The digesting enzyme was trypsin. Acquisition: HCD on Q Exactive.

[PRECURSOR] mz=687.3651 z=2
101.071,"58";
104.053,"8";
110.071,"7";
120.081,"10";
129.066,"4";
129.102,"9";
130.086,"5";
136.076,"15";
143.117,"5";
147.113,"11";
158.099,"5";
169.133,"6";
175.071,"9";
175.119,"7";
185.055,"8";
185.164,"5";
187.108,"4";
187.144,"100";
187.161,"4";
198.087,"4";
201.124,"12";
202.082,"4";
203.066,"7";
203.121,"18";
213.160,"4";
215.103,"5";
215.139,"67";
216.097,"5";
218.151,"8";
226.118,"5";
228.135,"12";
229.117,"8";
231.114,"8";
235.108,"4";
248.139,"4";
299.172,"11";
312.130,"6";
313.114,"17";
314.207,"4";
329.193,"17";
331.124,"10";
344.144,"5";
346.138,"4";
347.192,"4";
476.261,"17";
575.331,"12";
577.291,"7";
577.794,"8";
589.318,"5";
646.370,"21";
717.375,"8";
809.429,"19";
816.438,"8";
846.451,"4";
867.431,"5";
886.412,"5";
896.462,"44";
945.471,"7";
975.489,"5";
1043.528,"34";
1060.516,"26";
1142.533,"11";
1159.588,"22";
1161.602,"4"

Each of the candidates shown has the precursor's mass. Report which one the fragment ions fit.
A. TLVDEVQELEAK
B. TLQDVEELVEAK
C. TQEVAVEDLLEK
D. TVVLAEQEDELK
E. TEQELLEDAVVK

A, TLVDEVQELEAK. The number of matched b and y ions is 10 for A, 5 for B, 1 for C, 2 for D and 1 for E.

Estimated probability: 0.99
Peak annotations: 147.113 (y1); 218.151 (y2); 347.192 (y3); 589.318 (y5); 717.375 (y6); 816.438 (y7); 1060.516 (y9); 1159.588 (y10); 215.139 (b2); 314.207 (b3); 129.102 (y1-18); 130.086 (y1-17); 201.124 (y2-17); 187.144 (a2); 344.144 (int VDE); 101.071 (imm Q)
Likely also present: DSQFSYAVFGPR, 2+, precursor 687.32. Ions: 175.119 (y1); 203.066 (b2); 329.193 (y3); 331.124 (b3); 476.261 (y4); 575.331 (y5); 646.370 (y6); 809.429 (y7); 896.462 (y8); 1043.528 (y9)